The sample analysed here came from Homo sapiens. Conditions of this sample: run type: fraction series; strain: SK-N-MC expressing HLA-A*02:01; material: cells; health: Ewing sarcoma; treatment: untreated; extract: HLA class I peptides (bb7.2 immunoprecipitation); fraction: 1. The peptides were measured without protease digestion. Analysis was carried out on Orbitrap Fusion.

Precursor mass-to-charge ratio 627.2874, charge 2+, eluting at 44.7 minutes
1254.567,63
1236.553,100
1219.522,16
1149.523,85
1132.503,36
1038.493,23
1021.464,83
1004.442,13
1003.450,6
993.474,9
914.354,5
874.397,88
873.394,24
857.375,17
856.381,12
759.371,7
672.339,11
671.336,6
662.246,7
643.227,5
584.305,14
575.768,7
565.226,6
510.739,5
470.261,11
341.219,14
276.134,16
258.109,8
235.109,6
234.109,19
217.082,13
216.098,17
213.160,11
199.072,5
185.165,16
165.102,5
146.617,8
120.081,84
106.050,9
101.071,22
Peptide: VLQENSSDFQS
Confidence in the match: confident
Mods: none
Calculated mass: 1252.5572 Da
Precursor error: +2.5 ppm
Share of listed intensity explained: 29%
Bond coverage: 8 of 10
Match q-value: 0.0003
Annotation:
| m/z | ion |
|---|---|
| 106.05 | y1 |
| 234.11 | y2 |
| 213.16 | b2 |
| 341.22 | b3 |
| 470.26 | b4 |
| 584.31 | b5 |
| 671.34 | b6 |
| 873.39 | b8 |
| 216.10 | y2-H2O |
| 217.08 | y2-NH3 |
| 565.23 | y5-H2O |
| 185.17 | a2 |
| 101.07 | imm. Q |
| 120.08 | imm. F |